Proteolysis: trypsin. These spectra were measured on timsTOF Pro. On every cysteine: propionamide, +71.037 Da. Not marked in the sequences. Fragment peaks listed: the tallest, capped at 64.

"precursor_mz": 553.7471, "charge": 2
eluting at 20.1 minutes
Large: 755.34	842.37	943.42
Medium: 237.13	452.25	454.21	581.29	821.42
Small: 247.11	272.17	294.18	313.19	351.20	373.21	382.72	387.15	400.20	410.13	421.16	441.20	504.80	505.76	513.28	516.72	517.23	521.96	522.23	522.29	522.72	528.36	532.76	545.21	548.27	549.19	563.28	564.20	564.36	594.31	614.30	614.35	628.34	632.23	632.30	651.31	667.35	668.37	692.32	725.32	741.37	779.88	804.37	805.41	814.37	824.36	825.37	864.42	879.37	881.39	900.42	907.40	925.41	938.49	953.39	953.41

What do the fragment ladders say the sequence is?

Taking the precursor at m/z 553.7471 with its charge of 2+, we get a neutral mass of 1105.480 Da.

y ions, from the C-terminus, starting at water plus a proton (19.018):
y2 294.18: +275.16 = a gap that could be F + K
y3 351.20: +57.02 = G
y4 452.25: +101.05 = T
y5 581.29: +129.04 = E
y6 755.34: +174.05 = C(+71.04)
y7 842.37: +87.03 = S
y8 943.42: +101.05 = T
Last y ion to MH+: 163.07 = Y

These singly charged ions give only part of the sequence: YTSCETG<275.16>.

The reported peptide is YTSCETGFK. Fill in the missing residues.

275.16 Da is FK, whose residues add up to 275.163.
The whole peptide comes to 1105.475 Da, against 1105.480 measured.

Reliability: 99%
Ion assignments:
m/z 294.18: y2 +FK
m/z 351.20: y3 +G
m/z 452.25: y4 +T
m/z 581.29: y5 +E
m/z 755.34: y6 +C
m/z 842.37: y7 +S
m/z 943.42: y8 +T
m/z 563.28: y5-H2O
m/z 824.36: y7-H2O
m/z 925.41: y8-H2O
m/z 247.11: b2-H2O
m/z 237.13: a2